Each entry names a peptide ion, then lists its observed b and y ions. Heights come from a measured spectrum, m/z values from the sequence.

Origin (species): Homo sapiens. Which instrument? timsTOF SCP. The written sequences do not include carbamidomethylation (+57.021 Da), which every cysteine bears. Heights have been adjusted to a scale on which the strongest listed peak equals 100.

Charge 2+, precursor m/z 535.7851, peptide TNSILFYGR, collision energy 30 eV
216.098 43 b2
303.130 39 b3
395.204 22 y3
416.214 52 b4
542.272 20 y4
655.356 100 y5
768.440 37 y6
855.472 19 y7

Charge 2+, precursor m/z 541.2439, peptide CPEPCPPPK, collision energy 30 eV
244.166 41 y2
341.218 51 y3
387.133 52 b3
438.271 100 y4
484.186 40 b4
598.302 32 y5
644.217 68 b5
695.354 46 y6
741.269 37 b6
824.397 44 y7
838.322 32 b7
921.450 50 y8

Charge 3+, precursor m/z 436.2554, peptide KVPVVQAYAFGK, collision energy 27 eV
204.134 22 y2
325.223 36 b3
328.674 37 y6++
351.203 85 y3
422.240 57 y4
424.292 75 b4
523.360 35 b5
585.303 100 y5
651.419 22 b6
656.340 64 y6
722.456 16 b7
784.399 29 y7
883.467 12 y8

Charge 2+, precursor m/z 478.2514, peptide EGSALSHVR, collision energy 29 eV
274.103 23 b3
274.187 39 y2
345.140 8 b4
411.246 45 y3
498.278 100 y4
611.362 27 y5
682.399 21 y6
769.432 11 y7
781.384 16 b8
826.453 29 y8

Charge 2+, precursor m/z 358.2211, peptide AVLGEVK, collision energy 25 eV
246.181 32 y2
284.197 18 b3
341.218 19 b4
375.224 19 y3
432.245 67 y4
545.329 100 y5
644.398 11 y6